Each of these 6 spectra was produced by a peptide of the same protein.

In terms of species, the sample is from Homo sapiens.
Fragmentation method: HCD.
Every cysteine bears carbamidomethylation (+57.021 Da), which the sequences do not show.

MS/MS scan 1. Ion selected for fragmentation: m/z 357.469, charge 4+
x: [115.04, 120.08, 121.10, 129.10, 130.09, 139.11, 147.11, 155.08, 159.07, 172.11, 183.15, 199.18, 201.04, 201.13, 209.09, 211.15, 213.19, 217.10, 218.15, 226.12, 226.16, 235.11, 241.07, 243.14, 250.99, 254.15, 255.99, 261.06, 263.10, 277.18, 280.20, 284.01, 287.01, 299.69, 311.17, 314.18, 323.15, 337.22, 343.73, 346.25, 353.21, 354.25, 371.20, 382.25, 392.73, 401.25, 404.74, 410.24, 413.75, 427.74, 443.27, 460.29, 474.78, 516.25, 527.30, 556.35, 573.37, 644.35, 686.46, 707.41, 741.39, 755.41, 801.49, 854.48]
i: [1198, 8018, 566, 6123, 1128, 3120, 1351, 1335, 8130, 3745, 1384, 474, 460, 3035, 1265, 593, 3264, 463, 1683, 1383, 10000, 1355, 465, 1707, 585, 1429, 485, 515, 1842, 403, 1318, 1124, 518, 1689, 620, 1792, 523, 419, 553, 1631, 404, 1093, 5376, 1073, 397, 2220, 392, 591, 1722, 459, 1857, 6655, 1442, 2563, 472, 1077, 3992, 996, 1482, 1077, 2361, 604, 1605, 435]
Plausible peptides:
1. PKPGVFDLINKAK - 0.99
Peak annotations: 120.08 = F immonium; 129.10 = y1-H2O; 130.09 = y1-NH3; 147.11 = y1; 155.08 = internal-PG; 201.13 = y2-NH3; 218.15 = y2; 226.16 = b2; 235.11 = internal-FD-CO; 243.14 = internal-NK; 254.15 = internal-PGV; 263.10 = internal-FD; 314.18 = internal-NKA; 343.73 = y6²⁺; 346.25 = y3; 353.21 = p-NH3⁴⁺; 371.20 = b7²⁺; 382.25 = internal-KPGV; 392.73 = y7-NH3²⁺; 401.25 = y7²⁺; 427.74 = b8²⁺; 443.27 = y4-NH3; 460.29 = y4; 474.78 = y8²⁺; 516.25 = internal-PGVFD; 556.35 = y5-NH3; 573.37 = y5; 686.46 = y6; 741.39 = b7; 801.49 = y7; 854.48 = b8

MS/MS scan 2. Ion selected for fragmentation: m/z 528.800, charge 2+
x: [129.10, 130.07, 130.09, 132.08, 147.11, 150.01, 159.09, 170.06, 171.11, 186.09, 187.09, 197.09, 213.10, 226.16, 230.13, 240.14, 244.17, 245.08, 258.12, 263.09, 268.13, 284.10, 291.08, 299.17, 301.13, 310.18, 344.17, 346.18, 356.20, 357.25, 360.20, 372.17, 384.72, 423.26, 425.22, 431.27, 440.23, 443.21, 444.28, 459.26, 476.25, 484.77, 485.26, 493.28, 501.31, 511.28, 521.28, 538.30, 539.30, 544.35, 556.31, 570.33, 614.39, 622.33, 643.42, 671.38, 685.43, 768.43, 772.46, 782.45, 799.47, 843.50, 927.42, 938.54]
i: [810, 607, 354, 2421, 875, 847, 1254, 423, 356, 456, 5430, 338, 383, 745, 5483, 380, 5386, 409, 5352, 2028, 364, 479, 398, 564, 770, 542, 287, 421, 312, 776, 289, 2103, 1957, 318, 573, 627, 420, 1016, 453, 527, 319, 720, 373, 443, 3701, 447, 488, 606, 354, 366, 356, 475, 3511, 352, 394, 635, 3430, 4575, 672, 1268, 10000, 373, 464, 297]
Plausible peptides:
1. AWNALGSLPK - 0.99
Peak annotations: 129.10 = y1-H2O; 130.09 = y1-NH3; 147.11 = y1; 159.09 = W immonium; 171.11 = internal-LG; 186.09 = internal-NA; 226.16 = y2-H2O; 230.13 = a2; 244.17 = y2; 258.12 = b2; 299.17 = internal-NAL; 301.13 = internal-WN; 344.17 = a3; 356.20 = internal-NALG; 357.25 = y3; 372.17 = b3; 443.21 = b4; 444.28 = y4; 484.77 = y9-NH3²⁺; 493.28 = y9²⁺; 501.31 = y5; 614.39 = y6; 685.43 = y7; 782.45 = y8-NH3; 799.47 = y8

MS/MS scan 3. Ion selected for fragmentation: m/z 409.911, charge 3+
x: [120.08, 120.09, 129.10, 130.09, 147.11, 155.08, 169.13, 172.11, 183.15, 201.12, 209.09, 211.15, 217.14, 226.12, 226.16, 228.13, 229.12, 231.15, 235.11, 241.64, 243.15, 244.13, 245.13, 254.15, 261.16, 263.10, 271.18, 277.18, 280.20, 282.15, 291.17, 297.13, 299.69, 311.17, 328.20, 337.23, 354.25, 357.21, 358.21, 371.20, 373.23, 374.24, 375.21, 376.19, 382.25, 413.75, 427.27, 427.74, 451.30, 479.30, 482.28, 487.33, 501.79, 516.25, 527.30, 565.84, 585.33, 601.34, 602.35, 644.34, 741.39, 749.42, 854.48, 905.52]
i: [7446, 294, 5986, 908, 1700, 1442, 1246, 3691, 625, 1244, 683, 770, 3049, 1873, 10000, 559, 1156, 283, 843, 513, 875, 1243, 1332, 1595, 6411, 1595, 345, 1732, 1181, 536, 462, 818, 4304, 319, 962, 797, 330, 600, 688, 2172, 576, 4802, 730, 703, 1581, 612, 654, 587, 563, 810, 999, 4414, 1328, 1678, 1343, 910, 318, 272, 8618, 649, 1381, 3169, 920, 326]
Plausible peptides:
1. PKPGVFDLINK - 0.99
Peak annotations: 120.08 = F immonium; 129.10 = y1-H2O; 130.09 = y1-NH3; 147.11 = y1; 155.08 = internal-PG; 201.12 = internal-DL-CO; 226.16 = b2; 228.13 = internal-IN; 229.12 = internal-DL; 231.15 = b5-H2O²⁺; 235.11 = internal-FD-CO; 243.15 = y2-H2O; 244.13 = y2-NH3; 254.15 = internal-PGV; 261.16 = y2; 263.10 = internal-FD; 357.21 = y3-NH3; 371.20 = b7²⁺; 374.24 = y3; 375.21 = y6²⁺; 376.19 = internal-FDL; 382.25 = internal-KPGV; 427.74 = b8²⁺; 451.30 = a5; 479.30 = b5; 487.33 = y4; 501.79 = y9²⁺; 516.25 = internal-PGVFD; 565.84 = y10²⁺; 585.33 = y5-NH3; 602.35 = y5; 741.39 = b7; 749.42 = y6; 854.48 = b8; 905.52 = y8

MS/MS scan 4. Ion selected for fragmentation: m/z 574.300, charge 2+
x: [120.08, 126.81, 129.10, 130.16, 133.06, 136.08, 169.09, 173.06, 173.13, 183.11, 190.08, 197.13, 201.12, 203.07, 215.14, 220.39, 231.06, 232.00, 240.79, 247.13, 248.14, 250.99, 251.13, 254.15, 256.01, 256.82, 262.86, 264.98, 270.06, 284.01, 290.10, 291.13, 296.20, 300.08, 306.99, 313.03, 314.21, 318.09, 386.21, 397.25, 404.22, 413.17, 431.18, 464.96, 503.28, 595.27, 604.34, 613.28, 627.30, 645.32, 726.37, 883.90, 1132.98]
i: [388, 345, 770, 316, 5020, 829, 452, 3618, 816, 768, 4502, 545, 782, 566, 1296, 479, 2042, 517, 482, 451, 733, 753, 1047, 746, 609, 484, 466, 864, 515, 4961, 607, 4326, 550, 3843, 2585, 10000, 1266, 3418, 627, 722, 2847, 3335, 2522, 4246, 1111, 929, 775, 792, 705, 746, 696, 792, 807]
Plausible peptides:
1. DDSIITVLTGN - 0.99
Peak annotations: 133.06 = y1; 173.06 = y2-NH3; 173.13 = internal-SI-CO; 183.11 = internal-SI-H2O; 190.08 = y2; 197.13 = internal-IT-H2O; 201.12 = internal-SI; 203.07 = a2; 215.14 = internal-IT; 231.06 = b2; 290.10 = a3; 291.13 = y3; 296.20 = internal-SII-H2O; 300.08 = b3-H2O; 314.21 = internal-SII; 318.09 = b3; 386.21 = y4-H2O; 404.22 = y4; 413.17 = b4-H2O; 431.18 = b4; 503.28 = y5; 604.34 = y6; 627.30 = b6-H2O; 645.32 = b6; 726.37 = b7-H2O

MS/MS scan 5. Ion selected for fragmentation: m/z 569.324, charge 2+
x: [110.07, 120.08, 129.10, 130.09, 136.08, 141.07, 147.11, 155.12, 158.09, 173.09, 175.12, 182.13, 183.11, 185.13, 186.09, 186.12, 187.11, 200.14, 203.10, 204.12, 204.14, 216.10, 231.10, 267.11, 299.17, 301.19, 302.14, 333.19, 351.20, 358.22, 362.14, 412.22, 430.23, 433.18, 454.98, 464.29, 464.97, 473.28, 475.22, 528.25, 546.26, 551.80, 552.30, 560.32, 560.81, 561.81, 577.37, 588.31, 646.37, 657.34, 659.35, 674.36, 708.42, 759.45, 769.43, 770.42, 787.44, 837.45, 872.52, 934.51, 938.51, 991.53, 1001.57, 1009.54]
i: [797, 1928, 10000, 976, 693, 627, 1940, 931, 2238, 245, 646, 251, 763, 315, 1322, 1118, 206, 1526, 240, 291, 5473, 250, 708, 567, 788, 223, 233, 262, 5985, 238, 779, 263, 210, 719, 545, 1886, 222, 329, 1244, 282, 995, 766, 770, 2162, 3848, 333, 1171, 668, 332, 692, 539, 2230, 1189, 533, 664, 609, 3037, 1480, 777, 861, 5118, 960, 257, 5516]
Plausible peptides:
1. KATEMLIFGK - 0.99
Peak annotations: 120.08 = F immonium; 129.10 = y1-H2O; 130.09 = y1-NH3; 147.11 = y1; 173.09 = internal-AT; 182.13 = b2-H2O; 183.11 = b2-NH3; 186.12 = y2-H2O; 187.11 = y2-NH3; 200.14 = b2; 203.10 = internal-TE-CO; 204.14 = y2; 231.10 = internal-TE; 301.19 = b3; 302.14 = internal-ATE; 333.19 = y3-H2O; 351.20 = y3; 358.22 = internal-MLI; 362.14 = internal-TEM; 412.22 = b4-H2O; 430.23 = b4; 433.18 = internal-ATEM; 464.29 = y4; 475.22 = internal-TEML; 560.32 = p-H2O²⁺; 560.81 = p-NH3²⁺; 577.37 = y5; 674.36 = b6; 759.45 = a7; 769.43 = b7-H2O; 770.42 = b7-NH3; 787.44 = b7; 837.45 = y7; 934.51 = b8; 938.51 = y8; 991.53 = b9; 1009.54 = y9

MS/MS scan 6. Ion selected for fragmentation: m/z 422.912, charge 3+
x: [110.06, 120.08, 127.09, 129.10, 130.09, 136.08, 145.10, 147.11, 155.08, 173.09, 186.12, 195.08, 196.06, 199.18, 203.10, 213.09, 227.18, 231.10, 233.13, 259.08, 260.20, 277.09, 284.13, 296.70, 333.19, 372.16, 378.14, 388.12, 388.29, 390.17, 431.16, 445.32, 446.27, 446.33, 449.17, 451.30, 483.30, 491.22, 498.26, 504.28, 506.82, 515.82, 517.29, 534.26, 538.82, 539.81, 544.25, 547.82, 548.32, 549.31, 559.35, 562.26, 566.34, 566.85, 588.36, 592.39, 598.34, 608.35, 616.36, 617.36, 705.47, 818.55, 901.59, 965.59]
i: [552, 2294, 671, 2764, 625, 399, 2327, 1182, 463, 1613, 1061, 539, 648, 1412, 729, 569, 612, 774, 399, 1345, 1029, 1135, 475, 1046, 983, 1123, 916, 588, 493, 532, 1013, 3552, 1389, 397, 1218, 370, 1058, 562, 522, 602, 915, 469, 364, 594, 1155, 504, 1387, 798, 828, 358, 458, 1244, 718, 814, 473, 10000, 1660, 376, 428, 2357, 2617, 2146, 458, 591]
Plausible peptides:
1. ATEM(+15.99)LIFGKKL - 0.99
Peak annotations: 120.08 = F immonium; 145.10 = a2; 155.08 = b2-H2O; 173.09 = b2; 186.12 = internal-GK; 199.18 = internal-LI-CO; 203.10 = internal-TE-CO; 213.09 = internal-TE-H2O; 227.18 = internal-LI; 231.10 = internal-TE; 259.08 = internal-EM(+15.99)-H2O; 260.20 = y2; 277.09 = internal-EM(+15.99); 284.13 = b3-H2O; 296.70 = y5²⁺; 333.19 = internal-FGK; 372.16 = internal-EM(+15.99)L-H2O; 378.14 = internal-TEM(+15.99); 388.29 = y3; 390.17 = internal-EM(+15.99)L; 431.16 = b4-H2O; 445.32 = y4; 449.17 = b4; 451.30 = y8-CH4SO²⁺; 483.30 = y8²⁺; 491.22 = internal-TEM(+15.99)L; 498.26 = b5-CH4SO; 515.82 = y9-CH4SO²⁺; 534.26 = a5; 538.82 = y9-H2O²⁺; 544.25 = b5-H2O; 547.82 = y9²⁺; 548.32 = y9²⁺ isotope; 562.26 = b5; 566.34 = y10-CH4SO²⁺; 566.85 = y10-CH4SO²⁺ isotope; 592.39 = y5; 598.34 = y10²⁺; 705.47 = y6; 818.55 = y7; 901.59 = y8-CH4SO; 965.59 = y8

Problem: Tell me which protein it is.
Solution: Enoyl-CoA delta isomerase 2 (ECI2, O75521).

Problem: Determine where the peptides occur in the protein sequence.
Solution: PKPGVFDLINK (80-90), PKPGVFDLINKAK (80-92), AWNALGSLPK (95-104), DDSIITVLTGN (182-192), KATEMLIFGK (295-304), ATEMLIFGKKL (296-306).

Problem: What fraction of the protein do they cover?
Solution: They cover 12% of the protein, 46 of its 394 residues.